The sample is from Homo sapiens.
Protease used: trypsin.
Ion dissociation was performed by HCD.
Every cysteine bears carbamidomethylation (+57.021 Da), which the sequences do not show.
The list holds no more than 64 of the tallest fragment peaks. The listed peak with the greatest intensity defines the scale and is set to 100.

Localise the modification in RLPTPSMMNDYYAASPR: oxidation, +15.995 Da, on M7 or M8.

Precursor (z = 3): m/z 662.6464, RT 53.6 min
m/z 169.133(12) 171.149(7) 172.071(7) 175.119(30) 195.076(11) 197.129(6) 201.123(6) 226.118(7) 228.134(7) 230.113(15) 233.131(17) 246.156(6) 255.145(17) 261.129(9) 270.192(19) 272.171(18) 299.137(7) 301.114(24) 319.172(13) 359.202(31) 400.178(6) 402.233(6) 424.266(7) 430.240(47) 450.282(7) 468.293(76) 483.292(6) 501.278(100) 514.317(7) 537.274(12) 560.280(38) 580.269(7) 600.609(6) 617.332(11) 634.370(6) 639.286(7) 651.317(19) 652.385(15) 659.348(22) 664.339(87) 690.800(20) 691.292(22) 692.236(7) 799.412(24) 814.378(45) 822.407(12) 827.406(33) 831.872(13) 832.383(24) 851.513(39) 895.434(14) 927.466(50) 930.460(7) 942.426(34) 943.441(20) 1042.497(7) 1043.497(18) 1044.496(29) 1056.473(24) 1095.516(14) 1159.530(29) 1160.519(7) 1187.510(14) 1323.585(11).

The site is M7, that is, RLPTPSM[Oxidation]MNDYYAASPR. There is a fit between b7 at 799.412 and y10 at 1187.510 and M7, and none between b7 at 799.412 and y10 at 1187.510 and M8.

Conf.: very high
Peak identities: y1 (175.119), AAS internal (230.113), y2-17 (255.145), b2 (270.192), y2 (272.171), y3 (359.202), y4 (430.240), b4-18 (450.282), b4 (468.293), y5 (501.278), b10^2+ (580.269), b6-18 (634.370), b6 (652.385), y6 (664.339), PSM[Oxidation]MND internal (692.236), b7 (799.412), b14^2+ (814.378), y7 (827.406), b8 (930.460), y8 (942.426), b9 (1044.496), y9 (1056.473), b10 (1159.530), y10 (1187.510)